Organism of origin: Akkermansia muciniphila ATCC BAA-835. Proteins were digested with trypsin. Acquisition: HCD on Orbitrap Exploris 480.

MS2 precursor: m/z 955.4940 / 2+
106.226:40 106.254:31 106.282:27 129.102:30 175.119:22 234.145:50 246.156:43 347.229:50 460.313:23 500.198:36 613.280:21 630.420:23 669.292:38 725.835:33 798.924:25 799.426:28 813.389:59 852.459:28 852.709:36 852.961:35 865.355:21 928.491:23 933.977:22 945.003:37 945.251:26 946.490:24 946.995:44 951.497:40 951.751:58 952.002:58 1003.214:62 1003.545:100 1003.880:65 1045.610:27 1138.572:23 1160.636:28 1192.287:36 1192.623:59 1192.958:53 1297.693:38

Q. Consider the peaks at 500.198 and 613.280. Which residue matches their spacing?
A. A gap of 113.082 fits leucine or isoleucine (L/I), residue mass 113.084.

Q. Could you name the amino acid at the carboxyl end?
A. K (lysine).

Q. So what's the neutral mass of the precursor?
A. The calculation (m/z − 1.00728) × 2 returns 1908.973 Da.

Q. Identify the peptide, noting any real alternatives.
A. TPDGEIHDGMGGIGLILSK 0.99

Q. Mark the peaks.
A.
129.102: y1-H2O
234.145: y2
347.229: y3
460.313: y4
500.198: b5
613.280: b6
630.420: y6
669.292: b14 2+
725.835: b15 2+
798.924: y16 2+
799.426: y16 2+ M+1
946.490: parent-H2O 2+
946.995: parent-H2O 2+ M+1
1045.610: y11
1160.636: y12
1297.693: y13

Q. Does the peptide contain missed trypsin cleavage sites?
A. Missed cleavages: none.

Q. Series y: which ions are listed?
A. y2, y3, y4, y6, y11, y12, y13 and y16.

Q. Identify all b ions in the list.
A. b5, b6, b14 and b15.